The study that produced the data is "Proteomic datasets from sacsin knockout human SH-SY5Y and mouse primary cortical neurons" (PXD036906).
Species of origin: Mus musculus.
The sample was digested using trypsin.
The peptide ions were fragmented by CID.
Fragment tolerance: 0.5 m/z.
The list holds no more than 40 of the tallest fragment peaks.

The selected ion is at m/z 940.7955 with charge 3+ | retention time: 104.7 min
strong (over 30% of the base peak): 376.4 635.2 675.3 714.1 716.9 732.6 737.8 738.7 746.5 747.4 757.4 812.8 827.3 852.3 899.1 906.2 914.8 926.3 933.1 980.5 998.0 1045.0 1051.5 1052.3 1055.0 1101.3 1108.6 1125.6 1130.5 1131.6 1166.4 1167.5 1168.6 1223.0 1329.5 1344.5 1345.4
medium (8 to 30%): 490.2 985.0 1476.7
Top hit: [TMT6plex]-LC[Carbamidomethyl]TDWWC[Carbamidomethyl]EPMTHLEGLWK[TMT6plex]
Estimated probability: 0.90
Modifications: a TMT 6/10/11-plex tag on the N-terminus, carbamidomethylation on C2, carbamidomethylation on C7 and a TMT 6/10/11-plex tag on K18 | Elemental formula: C123[13C]8H192N28[15N]2O33S3 | Calculated monoisotopic mass: 2819.3639 Da | Intensity explained: 19% | Cleavages seen: 6 of 17 | Protein: Alpha-ketoglutarate-dependent dioxygenase FTO (Fto, Q8BGW1) | Residues: 388-405 | Residues whose order the peaks leave open: L1-D4, W5-L13
Ion assignments: 376.4 (y(1)+) | 675.3 (y(3)+) | 732.6 (y(4)+) | 1051.5 (y(14)++) | 980.5 (b(13)++) | 1045.0 (b(14)++) | 1130.5 (b(16)++) | 1223.0 (b(17)++)